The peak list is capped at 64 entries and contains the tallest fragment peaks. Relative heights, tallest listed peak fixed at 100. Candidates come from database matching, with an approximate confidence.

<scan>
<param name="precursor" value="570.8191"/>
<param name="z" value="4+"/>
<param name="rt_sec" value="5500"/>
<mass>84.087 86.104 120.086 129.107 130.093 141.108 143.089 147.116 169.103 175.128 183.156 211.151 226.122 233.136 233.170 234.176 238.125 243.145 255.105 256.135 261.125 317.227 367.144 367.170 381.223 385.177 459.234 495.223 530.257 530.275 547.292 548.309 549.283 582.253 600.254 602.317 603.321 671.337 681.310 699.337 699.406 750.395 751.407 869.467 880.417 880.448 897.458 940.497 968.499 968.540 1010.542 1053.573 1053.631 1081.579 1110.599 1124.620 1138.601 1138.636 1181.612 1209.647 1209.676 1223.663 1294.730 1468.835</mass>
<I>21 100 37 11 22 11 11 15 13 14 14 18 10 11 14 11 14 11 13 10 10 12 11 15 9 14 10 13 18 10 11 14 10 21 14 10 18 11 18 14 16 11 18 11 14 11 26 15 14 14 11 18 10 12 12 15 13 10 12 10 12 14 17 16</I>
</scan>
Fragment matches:
147.12	y1
317.23	y3
699.41	y14 2+
1468.84	y15
169.10	b2
256.14	b3
385.18	b4
600.25	b7
699.34	b8
940.50	b11
671.34	b15 2+
129.11	y1-H2O
130.09	y1-NH3
238.13	b3-H2O
367.17	b4-H2O
582.25	b7-H2O
681.31	b8-H2O
141.11	a2
Peptide: PASEGTGVIAGGSTRPIVELAGIK
Probability correct: 90%
Other possibilities: n/a
Modifications: none; Calculated monoisotopic mass: 2279.2485 Da; Precursor error: -0.5 ppm; Cleavages seen: 11 of 23; From protein: Small ribosomal subunit protein uS5 (rpsE, P66572); Location: 96-119; Protein's organism: Helicobacter pylori; Observed mass: 2279.247 Da; Residues the ladder does not order: P1-A2, G5-G7, G12-R15, P16-A21, G22-I23

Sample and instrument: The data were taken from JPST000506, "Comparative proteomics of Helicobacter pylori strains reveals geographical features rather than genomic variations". Recorded for this sample: organism: Helicobacter pylori. The digesting enzyme was trypsin.